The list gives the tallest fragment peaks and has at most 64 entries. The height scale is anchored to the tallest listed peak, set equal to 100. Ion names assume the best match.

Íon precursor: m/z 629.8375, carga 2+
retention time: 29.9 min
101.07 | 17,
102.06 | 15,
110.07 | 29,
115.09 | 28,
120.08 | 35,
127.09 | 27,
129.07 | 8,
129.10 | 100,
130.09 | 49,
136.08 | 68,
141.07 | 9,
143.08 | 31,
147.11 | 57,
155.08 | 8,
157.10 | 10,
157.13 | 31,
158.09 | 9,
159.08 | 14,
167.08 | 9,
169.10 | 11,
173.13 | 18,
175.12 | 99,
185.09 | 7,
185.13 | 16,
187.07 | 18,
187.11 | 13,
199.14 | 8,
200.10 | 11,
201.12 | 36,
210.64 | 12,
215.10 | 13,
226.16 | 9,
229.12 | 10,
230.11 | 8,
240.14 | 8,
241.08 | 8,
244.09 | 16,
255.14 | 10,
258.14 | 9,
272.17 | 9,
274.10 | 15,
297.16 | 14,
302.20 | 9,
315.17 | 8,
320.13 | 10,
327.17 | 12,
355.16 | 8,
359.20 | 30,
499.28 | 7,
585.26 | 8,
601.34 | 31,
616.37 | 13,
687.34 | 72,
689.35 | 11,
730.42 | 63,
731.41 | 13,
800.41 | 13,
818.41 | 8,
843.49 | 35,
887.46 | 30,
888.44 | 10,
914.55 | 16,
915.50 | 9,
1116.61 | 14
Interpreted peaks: 175.12 y1 +R, 616.37 y5, 730.42 y6 +N, 843.49 y7 +I, 914.55 y8 +A, 1116.61 y10 +SD, 143.08 b2 +AA, 230.11 b3 +S, 158.09 y1-NH3, 115.09 a2, 274.10 int(ASD), 101.07 Imm-Q
Assignment: AASDAINQTIVR 0.90
Elemental formula: C52H91N17O19
Share of listed intensity explained: 25%
Bonds covered: 7 of 11
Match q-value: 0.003
Taxon: Phaeodactylum tricornutum
Residues the ladder does not order: Q8-V11

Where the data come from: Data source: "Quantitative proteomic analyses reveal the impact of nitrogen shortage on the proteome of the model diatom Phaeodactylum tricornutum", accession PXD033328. The sample material stems from Phaeodactylum tricornutum. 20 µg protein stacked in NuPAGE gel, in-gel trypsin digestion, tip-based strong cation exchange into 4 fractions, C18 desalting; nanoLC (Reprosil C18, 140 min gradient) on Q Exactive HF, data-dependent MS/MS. Recorded for this sample: strain: Pt1 CCMP2561; material: cells; time: 7 days. Cleavage enzyme: trypsin. Fragmentation was carried out by HCD, with Q Exactive HF as the instrument.